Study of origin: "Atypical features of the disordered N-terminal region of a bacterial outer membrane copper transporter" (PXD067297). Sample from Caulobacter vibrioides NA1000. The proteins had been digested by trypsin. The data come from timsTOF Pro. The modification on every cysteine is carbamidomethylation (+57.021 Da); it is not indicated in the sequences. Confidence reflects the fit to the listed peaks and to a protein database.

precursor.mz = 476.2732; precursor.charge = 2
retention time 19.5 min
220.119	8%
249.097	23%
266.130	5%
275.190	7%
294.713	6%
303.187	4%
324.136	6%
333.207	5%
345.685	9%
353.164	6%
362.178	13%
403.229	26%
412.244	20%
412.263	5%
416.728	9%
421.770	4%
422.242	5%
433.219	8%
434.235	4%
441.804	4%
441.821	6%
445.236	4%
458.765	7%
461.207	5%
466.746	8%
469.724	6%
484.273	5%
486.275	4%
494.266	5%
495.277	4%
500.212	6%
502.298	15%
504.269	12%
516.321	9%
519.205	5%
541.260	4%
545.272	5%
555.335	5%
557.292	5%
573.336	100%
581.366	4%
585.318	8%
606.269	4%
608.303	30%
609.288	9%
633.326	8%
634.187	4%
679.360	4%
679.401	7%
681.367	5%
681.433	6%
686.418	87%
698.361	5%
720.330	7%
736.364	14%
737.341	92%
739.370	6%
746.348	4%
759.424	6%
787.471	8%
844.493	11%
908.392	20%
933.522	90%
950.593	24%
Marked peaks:
403.229	y3
502.298	y4
573.336	y5
686.418	y6
412.244	y7^2+
249.097	b2-NH3
362.178	b3-NH3
433.219	b4-NH3
Matches:
* QHIAVLDR (confidence 0.99)
Modifications: none
Formula: C41H70N14O12
Mass error: +2.2 ppm
Intensity explained: 34%
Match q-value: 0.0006
Protein: non-reducing end alpha-L-arabinofuranosidase (abfA, A0A0H3C6Q9)
Species: Caulobacter vibrioides
Order not shown by the fragments: L6-R8